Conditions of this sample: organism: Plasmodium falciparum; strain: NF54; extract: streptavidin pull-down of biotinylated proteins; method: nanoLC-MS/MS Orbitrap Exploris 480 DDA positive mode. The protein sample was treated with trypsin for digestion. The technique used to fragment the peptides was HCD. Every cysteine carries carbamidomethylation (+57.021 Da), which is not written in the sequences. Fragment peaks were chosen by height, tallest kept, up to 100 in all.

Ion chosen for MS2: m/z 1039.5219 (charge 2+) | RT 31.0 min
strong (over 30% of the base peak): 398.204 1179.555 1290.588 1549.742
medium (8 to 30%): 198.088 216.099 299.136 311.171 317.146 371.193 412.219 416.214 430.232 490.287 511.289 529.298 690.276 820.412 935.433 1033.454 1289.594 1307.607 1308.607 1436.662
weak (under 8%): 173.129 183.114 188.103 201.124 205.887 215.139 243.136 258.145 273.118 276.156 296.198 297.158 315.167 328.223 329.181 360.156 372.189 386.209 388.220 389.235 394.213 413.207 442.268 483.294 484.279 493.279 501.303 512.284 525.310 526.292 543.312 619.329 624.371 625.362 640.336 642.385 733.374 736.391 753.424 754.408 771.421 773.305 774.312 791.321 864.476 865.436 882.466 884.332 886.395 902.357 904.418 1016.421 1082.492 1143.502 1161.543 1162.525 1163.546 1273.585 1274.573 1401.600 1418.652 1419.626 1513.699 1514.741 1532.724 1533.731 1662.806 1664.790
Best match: VTNTILEQPFDSNETIEK (prob. 99%)
PTMs: none
Molecular formula: C90H144N22O34
Theoretical neutral mass: 2077.0215 Da
Error: +3.7 ppm
Explained intensity: 83%
Assigned peaks: 276.156 y2, 389.235 y3, 490.287 y4, 619.329 y5, 733.374 y6, 820.412 y7, 935.433 y8, 1082.492 y9, 1179.555 y10, 1307.607 y11, 1436.662 y12, 1549.742 y13, 1662.806 y14, 201.124 b2, 315.167 b3, 416.214 b4, 529.298 b5, 642.385 b6, 771.421 b7, 258.145 y2-H2O, 1161.543 y10-H2O, 1162.525 y10-NH3, 1289.594 y11-H2O, 1290.588 y11-NH3, 1418.652 y12-H2O, 1419.626 y12-NH3, 1532.724 y13-NH3, 183.114 b2-H2O, 297.158 b3-H2O, 398.204 b4-H2O, 511.289 b5-H2O, 624.371 b6-H2O, 625.362 b6-NH3, 753.424 b7-H2O, 754.408 b7-NH3, 882.466 b8-NH3, 173.129 a2, 388.220 a4, 501.303 a5, 188.103 int(TN-CO), 198.088 int(TN-H2O), 215.139 int(TI), 216.099 int(TN), 243.136 int(LE), 299.136 int(TNT-H2O), 311.171 int(NTI-H2O), 317.146 int(TNT), 328.223 int(TIL), 329.181 int(NTI), 360.156 int(PFD), 371.193 int(LEQ), 430.232 int(TNTI), 442.268 int(NTIL), 484.279 int(ILEQ), 690.276 int(PFDSNE), 1308.607 y11 isotope, 1533.731 y13-NH3 isotope